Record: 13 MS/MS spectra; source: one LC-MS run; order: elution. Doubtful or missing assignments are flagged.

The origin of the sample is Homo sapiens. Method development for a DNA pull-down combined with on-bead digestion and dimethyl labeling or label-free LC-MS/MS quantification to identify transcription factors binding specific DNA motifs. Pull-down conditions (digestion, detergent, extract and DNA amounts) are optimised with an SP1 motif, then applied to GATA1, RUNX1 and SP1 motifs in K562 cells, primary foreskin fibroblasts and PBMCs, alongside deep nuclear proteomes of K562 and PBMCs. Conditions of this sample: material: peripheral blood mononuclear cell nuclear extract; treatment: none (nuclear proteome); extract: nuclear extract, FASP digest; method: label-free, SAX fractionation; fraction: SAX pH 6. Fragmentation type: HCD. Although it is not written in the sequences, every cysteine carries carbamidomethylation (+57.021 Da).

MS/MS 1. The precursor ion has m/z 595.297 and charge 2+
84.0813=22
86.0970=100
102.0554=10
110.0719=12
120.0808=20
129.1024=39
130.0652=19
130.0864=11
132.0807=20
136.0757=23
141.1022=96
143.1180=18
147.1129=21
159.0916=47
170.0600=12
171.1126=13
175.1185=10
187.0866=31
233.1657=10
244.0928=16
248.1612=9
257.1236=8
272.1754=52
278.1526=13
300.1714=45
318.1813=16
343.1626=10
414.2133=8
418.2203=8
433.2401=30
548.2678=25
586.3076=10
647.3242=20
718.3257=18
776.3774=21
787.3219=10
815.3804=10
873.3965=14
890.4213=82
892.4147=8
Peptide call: LWNEVDGQTK
Assignment confidence: 99%
Monoisotopic mass: 1188.5775 Da; Matched intensity: 58%
Interpreted peaks: 84.0813 is immonium K-NH3; 86.0970 is immonium L/I; 102.0554 is immonium E; 129.1024 is y1-H2O; 130.0864 is y1-NH3; 147.1129 is y1; 159.0916 is immonium W; 244.0928 is int NE; 248.1612 is y2; 272.1754 is a2; 300.1714 is b2; 343.1626 is int NEV; 414.2133 is b3; 433.2401 is y4; 548.2678 is y5; 776.3774 is y7; 873.3965 is y8-NH3; 890.4213 is y8

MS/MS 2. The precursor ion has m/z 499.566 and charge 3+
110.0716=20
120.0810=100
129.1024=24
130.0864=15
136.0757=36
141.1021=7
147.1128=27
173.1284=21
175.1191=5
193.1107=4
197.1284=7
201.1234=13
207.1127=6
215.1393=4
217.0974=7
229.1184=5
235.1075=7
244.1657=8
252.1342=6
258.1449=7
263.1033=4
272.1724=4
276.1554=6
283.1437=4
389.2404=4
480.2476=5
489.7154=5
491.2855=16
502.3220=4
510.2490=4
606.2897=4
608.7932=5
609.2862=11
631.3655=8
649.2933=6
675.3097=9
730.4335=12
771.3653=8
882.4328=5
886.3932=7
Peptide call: FDQSHCGYLLEK
Assignment confidence: 99%
Monoisotopic mass: 1495.6766 Da; Matched intensity: 62%
Interpreted peaks: 110.0716 is immonium H; 120.0810 is immonium F; 129.1024 is y1-H2O; 130.0864 is y1-NH3; 136.0757 is immonium Y; 147.1128 is y1; 235.1075 is a2; 258.1449 is y2-H2O; 263.1033 is b2; 276.1554 is y2; 389.2404 is y3; 502.3220 is y4; 510.2490 is y8++; 608.7932 is y10-H2O++; 609.2862 is y10-NH3++; 675.3097 is y11++; 882.4328 is y7

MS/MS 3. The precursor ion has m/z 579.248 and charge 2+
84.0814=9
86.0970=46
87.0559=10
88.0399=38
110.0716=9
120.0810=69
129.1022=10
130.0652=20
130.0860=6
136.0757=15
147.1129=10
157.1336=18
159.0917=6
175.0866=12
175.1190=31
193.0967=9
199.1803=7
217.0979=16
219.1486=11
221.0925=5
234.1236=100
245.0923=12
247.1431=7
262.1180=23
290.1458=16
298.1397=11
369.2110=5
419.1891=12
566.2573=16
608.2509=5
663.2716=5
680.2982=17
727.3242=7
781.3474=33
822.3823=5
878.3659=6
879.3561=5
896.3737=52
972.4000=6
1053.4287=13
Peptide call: NFN(deam)TNFEDR
Assignment confidence: 99%
Monoisotopic mass: 1156.4785 Da; Matched intensity: 63%
Interpreted peaks: 87.0559 is a1; 88.0399 is immonium D; 120.0810 is immonium F; 175.1190 is y1; 234.1236 is a2; 245.0923 is b2-NH3; 262.1180 is b2; 290.1458 is y2; 419.1891 is y3; 566.2573 is y4; 663.2716 is y5-NH3; 680.2982 is y5; 781.3474 is y6; 878.3659 is y7-H2O; 879.3561 is y7-NH3; 896.3737 is y7

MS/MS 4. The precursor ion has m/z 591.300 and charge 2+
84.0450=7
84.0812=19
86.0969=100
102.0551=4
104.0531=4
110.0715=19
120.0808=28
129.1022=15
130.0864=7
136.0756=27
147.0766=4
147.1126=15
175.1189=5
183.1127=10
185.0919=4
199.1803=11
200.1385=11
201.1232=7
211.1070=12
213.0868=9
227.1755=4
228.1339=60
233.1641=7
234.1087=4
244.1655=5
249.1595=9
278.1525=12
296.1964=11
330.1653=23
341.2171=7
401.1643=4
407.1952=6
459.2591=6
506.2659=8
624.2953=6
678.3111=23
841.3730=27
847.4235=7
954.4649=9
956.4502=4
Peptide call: LNIYGDVEMK
Assignment confidence: 99%
Monoisotopic mass: 1180.5798 Da; Matched intensity: 68%
Interpreted peaks: 84.0450 is immonium E-H2O; 84.0812 is immonium K-NH3; 86.0969 is immonium L/I; 102.0551 is immonium E; 104.0531 is immonium M; 129.1022 is y1-H2O; 130.0864 is y1-NH3; 136.0756 is immonium Y; 147.1126 is y1; 200.1385 is a2; 211.1070 is b2-NH3; 228.1339 is b2; 278.1525 is y2; 341.2171 is b3; 401.1643 is int GDVE; 407.1952 is y3; 506.2659 is y4; 678.3111 is y6; 841.3730 is y7; 954.4649 is y8

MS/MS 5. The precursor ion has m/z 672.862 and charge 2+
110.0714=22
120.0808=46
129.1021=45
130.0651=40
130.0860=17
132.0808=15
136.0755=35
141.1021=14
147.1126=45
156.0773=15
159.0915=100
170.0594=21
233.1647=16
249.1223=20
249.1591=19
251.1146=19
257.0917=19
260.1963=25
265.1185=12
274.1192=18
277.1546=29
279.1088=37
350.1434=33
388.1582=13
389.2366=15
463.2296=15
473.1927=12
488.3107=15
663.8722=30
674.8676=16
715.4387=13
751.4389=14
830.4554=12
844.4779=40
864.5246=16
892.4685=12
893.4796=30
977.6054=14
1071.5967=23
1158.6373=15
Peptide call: WSNIEQVVEIK
Assignment confidence: 99%
Monoisotopic mass: 1343.7085 Da; Matched intensity: 40%
Interpreted peaks: 129.1021 is y1-H2O; 130.0860 is y1-NH3; 147.1126 is y1; 159.0915 is immonium W; 260.1963 is y2; 274.1192 is b2; 388.1582 is b3; 389.2366 is y3; 488.3107 is y4; 715.4387 is y6; 844.4779 is y7; 1071.5967 is y9; 1158.6373 is y10

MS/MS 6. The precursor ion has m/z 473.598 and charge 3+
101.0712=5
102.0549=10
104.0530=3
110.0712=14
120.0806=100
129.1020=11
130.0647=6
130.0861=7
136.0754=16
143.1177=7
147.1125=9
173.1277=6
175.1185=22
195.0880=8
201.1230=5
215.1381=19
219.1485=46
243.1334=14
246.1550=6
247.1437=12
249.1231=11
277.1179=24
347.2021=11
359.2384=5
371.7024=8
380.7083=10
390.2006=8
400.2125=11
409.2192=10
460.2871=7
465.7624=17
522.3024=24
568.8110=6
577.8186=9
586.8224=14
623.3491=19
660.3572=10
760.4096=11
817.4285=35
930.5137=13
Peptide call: VFELLGHTYAIR
Assignment confidence: 99%
Monoisotopic mass: 1417.7718 Da; Matched intensity: 85%
Interpreted peaks: 102.0549 is immonium E; 110.0712 is immonium H; 120.0806 is immonium F; 136.0754 is immonium Y; 175.1185 is y1; 195.0880 is int GH; 215.1381 is int EL-CO; 219.1485 is a2; 243.1334 is int EL; 247.1437 is b2; 249.1231 is int FE-CO; 277.1179 is int FE; 359.2384 is y3; 371.7024 is y6-H2O++; 380.7083 is y6++; 390.2006 is int FEL; 400.2125 is y7-H2O++; 409.2192 is y7++; 465.7624 is y8++; 522.3024 is y4; 577.8186 is y10-H2O++; 586.8224 is y10++; 623.3491 is y5; 660.3572 is y11++; 760.4096 is y6; 817.4285 is y7; 930.5137 is y8

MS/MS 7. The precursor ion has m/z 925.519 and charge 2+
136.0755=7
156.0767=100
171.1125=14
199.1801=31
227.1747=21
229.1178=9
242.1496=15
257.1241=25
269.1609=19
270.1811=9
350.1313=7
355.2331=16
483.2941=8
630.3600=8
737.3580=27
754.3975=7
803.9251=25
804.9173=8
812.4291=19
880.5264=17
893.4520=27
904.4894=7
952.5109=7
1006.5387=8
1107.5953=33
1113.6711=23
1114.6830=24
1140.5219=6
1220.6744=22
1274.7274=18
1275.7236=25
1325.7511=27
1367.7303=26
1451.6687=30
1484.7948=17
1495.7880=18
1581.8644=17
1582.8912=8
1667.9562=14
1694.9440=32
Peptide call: LIQQFLTLRPDQQLH
Assignment confidence: 99%
Monoisotopic mass: 1849.0210 Da; Matched intensity: 73%
Interpreted peaks: 156.0767 is y1; 199.1801 is a2; 227.1747 is b2; 242.1496 is int IQ; 257.1241 is int QQ; 269.1609 is y2; 355.2331 is b3; 483.2941 is b4; 630.3600 is b5; 737.3580 is y6; 803.9251 is y13-NH3++; 812.4291 is y13++; 893.4520 is y7; 1006.5387 is y8; 1107.5953 is y9; 1113.6711 is b9; 1114.6830 is b9 M+1; 1220.6744 is y10; 1325.7511 is b11; 1367.7303 is y11; 1495.7880 is y12; 1581.8644 is b13; 1694.9440 is b14

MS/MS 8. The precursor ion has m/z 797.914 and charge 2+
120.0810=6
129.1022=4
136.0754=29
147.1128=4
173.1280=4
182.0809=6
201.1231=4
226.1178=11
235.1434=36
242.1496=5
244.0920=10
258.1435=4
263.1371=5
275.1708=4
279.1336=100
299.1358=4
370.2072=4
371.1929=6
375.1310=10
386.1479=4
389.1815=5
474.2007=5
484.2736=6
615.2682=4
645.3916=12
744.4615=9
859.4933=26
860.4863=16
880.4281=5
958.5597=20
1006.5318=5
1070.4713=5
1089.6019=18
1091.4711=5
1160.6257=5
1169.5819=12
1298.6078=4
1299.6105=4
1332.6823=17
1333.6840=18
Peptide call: VYN(deam)GAMVDVGSLLQK
Assignment confidence: 99%
Monoisotopic mass: 1593.8072 Da; Matched intensity: 54%
Interpreted peaks: 129.1022 is y1-H2O; 136.0754 is immonium Y; 147.1128 is y1; 173.1280 is int SL-CO; 201.1231 is int SL; 235.1434 is a2; 242.1496 is int LQ; 244.0920 is int N(deam)GA; 258.1435 is y2-NH3; 263.1371 is b2; 275.1708 is y2; 371.1929 is int VDVG; 375.1310 is int N(deam)GAM; 645.3916 is y6; 744.4615 is y7; 859.4933 is y8; 958.5597 is y9; 1089.6019 is y10; 1160.6257 is y11; 1332.6823 is y13; 1333.6840 is y13 M+1

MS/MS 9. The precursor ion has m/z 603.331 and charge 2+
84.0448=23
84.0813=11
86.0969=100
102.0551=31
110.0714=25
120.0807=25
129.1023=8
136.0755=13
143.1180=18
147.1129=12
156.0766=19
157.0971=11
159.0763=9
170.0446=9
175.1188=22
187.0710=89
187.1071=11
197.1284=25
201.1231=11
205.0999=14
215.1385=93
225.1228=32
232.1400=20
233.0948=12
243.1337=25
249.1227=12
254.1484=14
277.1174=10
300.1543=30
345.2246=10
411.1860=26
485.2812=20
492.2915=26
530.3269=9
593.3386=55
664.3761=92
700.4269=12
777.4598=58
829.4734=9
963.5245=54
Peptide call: ELGELATFLGR
Assignment confidence: 99%
Monoisotopic mass: 1204.6452 Da; Matched intensity: 75%
Interpreted peaks: 84.0448 is immonium E-H2O; 86.0969 is immonium L/I; 102.0551 is a1; 120.0807 is immonium F; 159.0763 is int GE-CO; 175.1188 is y1; 187.0710 is int GE; 215.1385 is a2; 225.1228 is b2-H2O; 232.1400 is y2; 243.1337 is b2; 249.1227 is int TF; 300.1543 is b3; 345.2246 is y3; 411.1860 is b4-H2O; 492.2915 is y4; 593.3386 is y5; 664.3761 is y6; 777.4598 is y7; 963.5245 is y9

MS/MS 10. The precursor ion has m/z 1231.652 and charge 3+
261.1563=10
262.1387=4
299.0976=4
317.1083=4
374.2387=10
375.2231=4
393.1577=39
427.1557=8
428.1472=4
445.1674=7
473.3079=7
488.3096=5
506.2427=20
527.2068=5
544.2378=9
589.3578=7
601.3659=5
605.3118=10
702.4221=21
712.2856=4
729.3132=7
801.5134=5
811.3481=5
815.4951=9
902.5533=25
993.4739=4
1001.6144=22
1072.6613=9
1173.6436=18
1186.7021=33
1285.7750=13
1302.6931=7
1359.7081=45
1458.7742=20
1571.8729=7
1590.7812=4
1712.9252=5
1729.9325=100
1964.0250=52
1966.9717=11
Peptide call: VIMEKSTM(ox)LYNKFKNMFLVGEGDSVITQVLNK
Assignment confidence: 45%
Alternative assignments: VIM(ox)EKSTMLYNKFKNMFLVGEGDSVITQVLNK, 35%; VIMEKSTMLYNKFKNM(ox)FLVGEGDSVITQVLNK, 10%
Same sequence; the site is what is uncertain.
Interpreted peaks (first sequence): 261.1563 is y2; 374.2387 is y3; 393.1577 is int NMF; 473.3079 is y4; 506.2427 is int NMFL; 601.3659 is y5; 702.4221 is y6; 815.4951 is y7; 1001.6144 is y9; 1173.6436 is y11; 1302.6931 is y12; 1359.7081 is y13; 1458.7742 is y14; 1571.8729 is y15; 1729.9325 is b14; 1964.0250 is y18

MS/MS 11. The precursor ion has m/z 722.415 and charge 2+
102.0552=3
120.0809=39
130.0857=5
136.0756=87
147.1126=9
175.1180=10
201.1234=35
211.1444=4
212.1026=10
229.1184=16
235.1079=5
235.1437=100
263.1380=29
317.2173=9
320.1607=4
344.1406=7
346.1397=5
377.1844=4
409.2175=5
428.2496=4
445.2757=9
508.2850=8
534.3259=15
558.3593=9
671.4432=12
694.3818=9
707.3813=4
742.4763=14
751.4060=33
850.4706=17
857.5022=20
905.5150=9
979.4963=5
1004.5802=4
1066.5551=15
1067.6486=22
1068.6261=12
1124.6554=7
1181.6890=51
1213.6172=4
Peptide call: YVGGPLDALIQGLK
Assignment confidence: 99%
Monoisotopic mass: 1442.8133 Da; Matched intensity: 71%
Interpreted peaks: 130.0857 is y1-NH3; 136.0756 is immonium Y; 147.1126 is y1; 201.1234 is int LD-CO; 211.1444 is int PL; 212.1026 is int GGP; 229.1184 is int LD; 235.1437 is a2; 263.1380 is b2; 317.2173 is y3; 320.1607 is b3; 377.1844 is b4; 428.2496 is y4-NH3; 445.2757 is y4; 534.3259 is y10++; 558.3593 is y5; 671.4432 is y6; 742.4763 is y7; 857.5022 is y8; 1067.6486 is y10; 1124.6554 is y11; 1181.6890 is y12

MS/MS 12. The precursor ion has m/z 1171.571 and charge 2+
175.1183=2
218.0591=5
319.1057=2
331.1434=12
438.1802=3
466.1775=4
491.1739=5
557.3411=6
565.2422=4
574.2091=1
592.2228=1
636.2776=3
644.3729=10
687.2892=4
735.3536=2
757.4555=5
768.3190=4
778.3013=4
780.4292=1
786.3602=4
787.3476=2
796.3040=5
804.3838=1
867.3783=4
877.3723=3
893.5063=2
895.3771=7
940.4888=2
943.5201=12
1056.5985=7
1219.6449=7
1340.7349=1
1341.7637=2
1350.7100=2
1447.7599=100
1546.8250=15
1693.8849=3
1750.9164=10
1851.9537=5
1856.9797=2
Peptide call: CGLCTGFVPMYIGEISPTALR
Assignment confidence: 99%
Monoisotopic mass: 2341.1269 Da; Matched intensity: 85%
Interpreted peaks: 175.1183 is y1; 218.0591 is b2; 319.1057 is int CTG; 331.1434 is b3; 466.1775 is int CTGF; 491.1739 is b4; 557.3411 is y5; 574.2091 is b5-H2O; 592.2228 is b5; 644.3729 is y6; 757.4555 is y7; 768.3190 is a7; 778.3013 is b7-H2O; 796.3040 is b7; 867.3783 is a8; 877.3723 is b8-H2O; 895.3771 is b8; 943.5201 is y9; 1056.5985 is y10; 1350.7100 is y12; 1447.7599 is y13; 1546.8250 is y14; 1693.8849 is y15; 1750.9164 is y16; 1851.9537 is y17

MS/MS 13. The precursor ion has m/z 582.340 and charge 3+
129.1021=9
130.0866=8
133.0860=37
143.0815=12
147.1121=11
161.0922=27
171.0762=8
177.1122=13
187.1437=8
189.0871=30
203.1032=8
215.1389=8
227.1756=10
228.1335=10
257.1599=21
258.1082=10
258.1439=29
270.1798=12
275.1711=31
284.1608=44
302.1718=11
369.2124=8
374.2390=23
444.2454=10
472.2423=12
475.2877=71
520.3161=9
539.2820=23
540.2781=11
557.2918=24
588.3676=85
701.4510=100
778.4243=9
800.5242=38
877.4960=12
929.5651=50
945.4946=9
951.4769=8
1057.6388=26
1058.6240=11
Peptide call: STLATTLQEVLLTVQK
Assignment confidence: 99%
Monoisotopic mass: 1743.9982 Da; Matched intensity: 83%
Interpreted peaks: 129.1021 is y1-H2O; 130.0866 is y1-NH3; 147.1121 is y1; 161.0922 is a2; 171.0762 is b2-H2O; 187.1437 is int TL-CO; 189.0871 is b2; 203.1032 is int TT; 215.1389 is int TL; 227.1756 is int LL; 228.1335 is int VQ; 257.1599 is y2-H2O; 258.1082 is int QE; 258.1439 is y2-NH3; 275.1711 is y2; 284.1608 is b3-H2O; 302.1718 is b3; 374.2390 is y3; 444.2454 is int TTLQ; 472.2423 is int TLQE; 475.2877 is y4; 520.3161 is y9-H2O++; 557.2918 is b6-H2O; 588.3676 is y5; 701.4510 is y6; 800.5242 is y7; 929.5651 is y8; 945.4946 is b9; 1057.6388 is y9